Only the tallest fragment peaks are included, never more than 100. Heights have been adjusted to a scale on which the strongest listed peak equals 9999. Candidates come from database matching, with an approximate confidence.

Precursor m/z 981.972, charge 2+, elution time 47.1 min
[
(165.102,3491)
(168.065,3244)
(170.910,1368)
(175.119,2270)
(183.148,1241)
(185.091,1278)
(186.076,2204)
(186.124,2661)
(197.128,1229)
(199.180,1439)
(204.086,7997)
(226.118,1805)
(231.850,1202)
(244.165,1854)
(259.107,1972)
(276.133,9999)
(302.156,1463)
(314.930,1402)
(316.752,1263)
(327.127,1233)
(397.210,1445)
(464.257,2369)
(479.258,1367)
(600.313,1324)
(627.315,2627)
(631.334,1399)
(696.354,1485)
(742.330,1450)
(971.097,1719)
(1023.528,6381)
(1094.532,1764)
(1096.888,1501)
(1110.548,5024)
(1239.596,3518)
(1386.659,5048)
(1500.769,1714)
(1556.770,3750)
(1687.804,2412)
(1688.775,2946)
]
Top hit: FQMGLFESPLADYSMVK (very high, 99%)
Modifications: none | Explained intensity: 49% | Protein: Beta-glucosidase BoGH3B-like (LOC107774577, A0A1S3YC07) | Position in protein: 378-394 | Residues the ladder does not order: F1-Q2, G4-L5, P9-A11, S14-K17
Fragment matches: y_4 = 464.26, y_5 +Y = 627.32, y_6 +D = 742.33, y_9 +PLA = 1023.53, y_10 +S = 1110.55, y_11 +E = 1239.60, y_12 +F = 1386.66, y_14 +GL = 1556.77, y_15 +M = 1687.80, b_2 +FQ = 276.13, b_2-NH3 = 259.11, internal-SP = 185.09, internal-MGL = 302.16, internal-PLAD = 397.21

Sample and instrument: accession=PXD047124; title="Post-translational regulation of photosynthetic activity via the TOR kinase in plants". Species sampled: Nicotiana benthamiana. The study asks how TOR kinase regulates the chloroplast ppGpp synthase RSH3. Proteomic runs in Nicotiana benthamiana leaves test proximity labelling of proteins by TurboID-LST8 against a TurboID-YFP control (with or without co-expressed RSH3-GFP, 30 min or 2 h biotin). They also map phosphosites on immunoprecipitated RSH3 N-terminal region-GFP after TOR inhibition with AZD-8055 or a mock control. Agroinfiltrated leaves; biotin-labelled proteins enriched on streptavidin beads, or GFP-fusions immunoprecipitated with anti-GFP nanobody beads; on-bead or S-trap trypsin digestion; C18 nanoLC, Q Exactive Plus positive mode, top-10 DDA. Sample details: material: leaf. enzyme=trypsin. Fragmentation: HCD.